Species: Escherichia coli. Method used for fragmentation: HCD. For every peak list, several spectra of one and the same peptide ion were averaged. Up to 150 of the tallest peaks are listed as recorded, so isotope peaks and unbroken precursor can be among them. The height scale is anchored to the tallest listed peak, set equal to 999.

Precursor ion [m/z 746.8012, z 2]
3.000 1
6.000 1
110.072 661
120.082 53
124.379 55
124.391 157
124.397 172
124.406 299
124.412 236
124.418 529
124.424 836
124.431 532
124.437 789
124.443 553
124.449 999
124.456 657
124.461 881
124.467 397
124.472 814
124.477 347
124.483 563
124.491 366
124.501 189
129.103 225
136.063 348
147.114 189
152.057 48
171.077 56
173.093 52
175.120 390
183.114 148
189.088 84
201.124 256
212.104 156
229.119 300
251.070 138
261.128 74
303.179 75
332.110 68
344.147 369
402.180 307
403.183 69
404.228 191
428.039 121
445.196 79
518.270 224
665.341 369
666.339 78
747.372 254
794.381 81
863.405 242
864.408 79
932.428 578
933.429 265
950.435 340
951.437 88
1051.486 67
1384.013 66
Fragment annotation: y1 (175.120), y2 (303.179), y3 (404.228), y4 (518.270), y5 (665.341), y6 (794.381), b2 (229.119), b3 (344.147), b4 (445.196), y7-H3PO4 (863.405), y8-H3PO4 (950.435), y9-H3PO4 (1051.486), a2 (201.124), imm F (120.082), y5 isotope (666.339), y7-H3PO4 isotope (864.408), y8-H3PO4 isotope (951.437)
Proposed sequence: LDDTSS(+79.97)EFNTQR
Conf.: 85%
Other possibilities: LDDTS(+79.97)SEFNTQR (prob. 15%)
These differ only in where the modification sits.
Elemental formula: C57H90N17O28P
Monoisotopic mass: 1491.5879 Da
Share of listed intensity explained: 20%
Protein match: Succinate dehydrogenase flavoprotein subunit (sdhA, P0AC41)
Location: 499-510
Protein's organism: Escherichia coli
Order not fixed by the main ion series: L1-D2, S5-S6